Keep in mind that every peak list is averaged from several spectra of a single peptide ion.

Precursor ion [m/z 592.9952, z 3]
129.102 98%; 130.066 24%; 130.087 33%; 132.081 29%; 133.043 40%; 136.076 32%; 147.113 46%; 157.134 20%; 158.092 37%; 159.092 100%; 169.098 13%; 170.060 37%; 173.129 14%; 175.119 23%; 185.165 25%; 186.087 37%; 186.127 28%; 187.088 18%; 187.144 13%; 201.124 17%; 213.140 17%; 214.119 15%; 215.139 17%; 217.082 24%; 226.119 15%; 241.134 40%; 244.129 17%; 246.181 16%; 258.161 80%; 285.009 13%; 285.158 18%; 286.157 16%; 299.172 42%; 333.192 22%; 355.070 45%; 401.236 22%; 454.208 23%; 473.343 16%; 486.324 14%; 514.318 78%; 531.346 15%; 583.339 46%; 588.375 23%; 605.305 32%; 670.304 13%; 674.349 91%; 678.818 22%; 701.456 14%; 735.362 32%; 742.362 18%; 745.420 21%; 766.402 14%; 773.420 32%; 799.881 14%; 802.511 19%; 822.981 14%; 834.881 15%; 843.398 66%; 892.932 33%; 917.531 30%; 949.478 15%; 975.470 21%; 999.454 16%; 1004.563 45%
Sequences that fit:
#1 RIMLC(cam)VSDTIDKVVK | 99%
Modifications: carbamidomethylation on C5 | Matched intensity: 37% | From protein: Low-affinity inorganic phosphate transporter PitA (pitA, P0AFJ7) | Protein's organism: Escherichia coli | Order not shown by the fragments: R1-M3
Matched peaks: 129.102: y1-H2O; 130.087: y1-NH3; 133.043: Imm-C(cam); 147.113: y1; 173.129: y3++; 201.124: b3++; 246.181: y2; 401.236: b3; 473.343: y4; 486.324: a4; 514.318: b4; 588.375: y5; 674.349: b5; 701.456: y6; 745.420: a6; 766.402: b13++; 773.420: b6; 802.511: y7; 917.531: y8; 975.470: b8; 1004.563: y9

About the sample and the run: Derived from Escherichia coli. Fragmentation technique: HCD.